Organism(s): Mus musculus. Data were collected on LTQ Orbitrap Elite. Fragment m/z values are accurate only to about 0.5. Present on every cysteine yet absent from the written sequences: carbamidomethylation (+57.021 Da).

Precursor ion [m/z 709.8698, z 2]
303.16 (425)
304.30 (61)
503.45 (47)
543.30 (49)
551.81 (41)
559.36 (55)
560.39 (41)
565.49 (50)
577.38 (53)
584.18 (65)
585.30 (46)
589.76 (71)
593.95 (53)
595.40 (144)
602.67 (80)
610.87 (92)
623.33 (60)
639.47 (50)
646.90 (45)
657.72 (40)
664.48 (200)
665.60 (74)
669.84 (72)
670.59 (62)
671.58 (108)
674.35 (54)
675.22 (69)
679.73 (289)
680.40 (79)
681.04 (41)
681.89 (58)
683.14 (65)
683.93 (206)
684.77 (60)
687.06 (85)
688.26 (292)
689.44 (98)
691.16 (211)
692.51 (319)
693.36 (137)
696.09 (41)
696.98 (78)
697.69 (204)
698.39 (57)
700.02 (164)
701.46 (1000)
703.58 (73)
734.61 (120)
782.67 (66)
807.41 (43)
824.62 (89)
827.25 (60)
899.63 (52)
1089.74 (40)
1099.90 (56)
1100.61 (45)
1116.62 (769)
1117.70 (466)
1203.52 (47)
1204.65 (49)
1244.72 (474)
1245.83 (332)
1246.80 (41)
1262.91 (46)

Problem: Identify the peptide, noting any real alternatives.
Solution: VVTCAHRYEKR
Assignment confidence: high

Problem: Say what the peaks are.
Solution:
303.16	y2
577.38	y4-H2O
595.40	y4
610.87	y9^2
807.41	b7-NH3
824.62	b7
1116.62	b9
1117.70	b9 iso1
1244.72	b10
1245.83	b10 iso1